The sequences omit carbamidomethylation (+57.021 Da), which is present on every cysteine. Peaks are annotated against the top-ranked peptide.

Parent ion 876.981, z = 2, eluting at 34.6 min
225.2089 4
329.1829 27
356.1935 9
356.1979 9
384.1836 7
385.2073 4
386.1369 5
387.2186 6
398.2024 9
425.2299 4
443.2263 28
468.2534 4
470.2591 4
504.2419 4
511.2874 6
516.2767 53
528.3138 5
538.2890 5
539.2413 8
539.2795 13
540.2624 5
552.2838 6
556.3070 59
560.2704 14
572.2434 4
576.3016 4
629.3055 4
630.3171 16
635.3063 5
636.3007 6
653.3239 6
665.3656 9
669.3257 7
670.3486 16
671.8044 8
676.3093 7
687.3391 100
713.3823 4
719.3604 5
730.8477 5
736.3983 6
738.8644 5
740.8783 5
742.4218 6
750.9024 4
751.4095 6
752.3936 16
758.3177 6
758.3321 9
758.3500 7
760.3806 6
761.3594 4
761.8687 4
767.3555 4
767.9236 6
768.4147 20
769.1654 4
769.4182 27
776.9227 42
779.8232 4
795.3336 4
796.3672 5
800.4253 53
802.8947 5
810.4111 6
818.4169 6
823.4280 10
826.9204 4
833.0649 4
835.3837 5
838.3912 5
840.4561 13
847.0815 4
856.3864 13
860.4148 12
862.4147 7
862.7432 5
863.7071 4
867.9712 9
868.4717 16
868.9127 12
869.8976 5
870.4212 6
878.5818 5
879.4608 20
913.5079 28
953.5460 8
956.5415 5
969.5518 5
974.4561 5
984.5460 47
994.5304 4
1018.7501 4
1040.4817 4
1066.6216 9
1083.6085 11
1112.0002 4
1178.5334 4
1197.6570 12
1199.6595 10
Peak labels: 329.18 is b3; 356.19 is int IQN; 443.23 is b4; 516.28 is y5; 528.31 is a5; 539.28 is b5-NH3; 556.31 is b5; 630.32 is y6; 653.32 is b6-NH3; 669.33 is y7-H2O; 670.35 is b6; 687.34 is y7; 751.41 is b7-H2O; 752.39 is b7-NH3; 767.92 is y15-H2O++; 768.41 is y15-NH3++; 769.42 is b7; 776.92 is y15++; 800.43 is y8; 823.43 is b8-NH3; 840.46 is b8; 867.97 is precursor-H2O++; 868.47 is precursor-NH3++; 913.51 is y9; 953.55 is b9; 984.55 is y10; 1066.62 is b10; 1083.61 is y11; 1197.66 is y12
Proposed sequence: SIQNINVALIGNPNTGK (99%)
PTMs: none | Backbone bonds with an ion: 11 of 16 | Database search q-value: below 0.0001 | Order taken from the database: S1-I2, P13-K17

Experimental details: The sample comes from Flavobacterium sp. F52. Experimental condition: strain: DSM2064 (UW101); material: whole cells; medium: minimal A medium with xyloglucan. Proteins were cut into peptides with trypsin. Instrument | Orbitrap Fusion.